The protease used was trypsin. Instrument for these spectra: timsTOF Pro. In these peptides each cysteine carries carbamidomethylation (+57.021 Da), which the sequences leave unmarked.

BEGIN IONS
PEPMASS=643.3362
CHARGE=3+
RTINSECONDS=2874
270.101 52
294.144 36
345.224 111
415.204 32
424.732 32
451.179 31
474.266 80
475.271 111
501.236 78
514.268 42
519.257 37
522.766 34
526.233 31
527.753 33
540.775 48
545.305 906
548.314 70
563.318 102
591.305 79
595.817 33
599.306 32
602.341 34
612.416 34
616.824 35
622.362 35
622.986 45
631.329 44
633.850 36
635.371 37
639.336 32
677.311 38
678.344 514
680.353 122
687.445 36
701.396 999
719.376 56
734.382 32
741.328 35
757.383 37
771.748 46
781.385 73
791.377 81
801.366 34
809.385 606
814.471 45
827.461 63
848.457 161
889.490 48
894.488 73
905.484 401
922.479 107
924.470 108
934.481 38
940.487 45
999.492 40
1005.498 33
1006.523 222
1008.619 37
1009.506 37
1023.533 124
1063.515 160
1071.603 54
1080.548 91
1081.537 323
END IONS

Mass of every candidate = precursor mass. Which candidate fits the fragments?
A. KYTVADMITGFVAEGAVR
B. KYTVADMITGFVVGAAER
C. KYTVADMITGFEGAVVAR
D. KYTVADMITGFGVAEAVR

Choice D (KYTVADMITGFGVAEAVR). b and y ions with a match: 13 for A, 12 for B, 13 for C and 15 for D.

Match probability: 0.99
Annotation: 345.224 y3, 424.732 y8^2+, 474.266 y4, 540.775 b10^2+, 545.305 y5, 563.318 b5, 616.824 y12-18^2+, 678.344 b6, 701.396 y7, 781.385 a7, 791.377 b7-18, 809.385 b7, 848.457 y8, 905.484 y9, 922.479 b8, 1005.498 b9-18, 1006.523 y10, 1023.533 b9, 1063.515 b10-17, 1080.548 b10